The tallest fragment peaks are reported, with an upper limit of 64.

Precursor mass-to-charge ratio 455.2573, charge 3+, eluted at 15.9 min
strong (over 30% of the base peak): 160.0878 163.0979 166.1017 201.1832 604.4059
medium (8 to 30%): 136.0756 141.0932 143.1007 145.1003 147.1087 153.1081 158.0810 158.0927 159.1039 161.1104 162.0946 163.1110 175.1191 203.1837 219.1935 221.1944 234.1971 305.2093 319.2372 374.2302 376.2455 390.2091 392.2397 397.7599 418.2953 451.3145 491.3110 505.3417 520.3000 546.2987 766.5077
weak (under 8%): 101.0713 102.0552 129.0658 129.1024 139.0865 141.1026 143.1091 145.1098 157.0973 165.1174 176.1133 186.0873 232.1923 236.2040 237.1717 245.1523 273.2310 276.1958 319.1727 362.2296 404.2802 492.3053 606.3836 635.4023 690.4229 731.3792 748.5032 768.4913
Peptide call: [+304.2054]-GTGIGQGVASGR (confidence 99%)
Elemental formula: C49[13C]7H98N19[15N]O19 | Theoretical neutral mass: 1362.7522 Da | Precursor error: -1.6 ppm | Bonds covered: 7 of 11 | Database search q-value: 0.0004 | Source protein: Pyruvate kinase (MAE_27980, B0JJH8) | Taxon: Microcystis aeruginosa | Neutral mass: 1362.750 Da | Order not fixed by the main ion series: T2-G3, G5-Q6, G7-V8, S10-G11
What each peak is:
imm(Q) 101.0713
y1-17 158.0927
y3(2+) 160.0878
y1 175.1191
y3 319.1727
b1 362.2296
y4 390.2091
a3 492.3053
b3 520.3000
y6 546.2987
y8 731.3792

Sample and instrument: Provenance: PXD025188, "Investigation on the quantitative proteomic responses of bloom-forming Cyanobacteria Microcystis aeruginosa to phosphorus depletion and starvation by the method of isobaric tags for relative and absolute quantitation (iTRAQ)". The origin of the sample is Microcystis aeruginosa. Proteins were digested with trypsin. Instrument and fragmentation method: Q Exactive HF, HCD.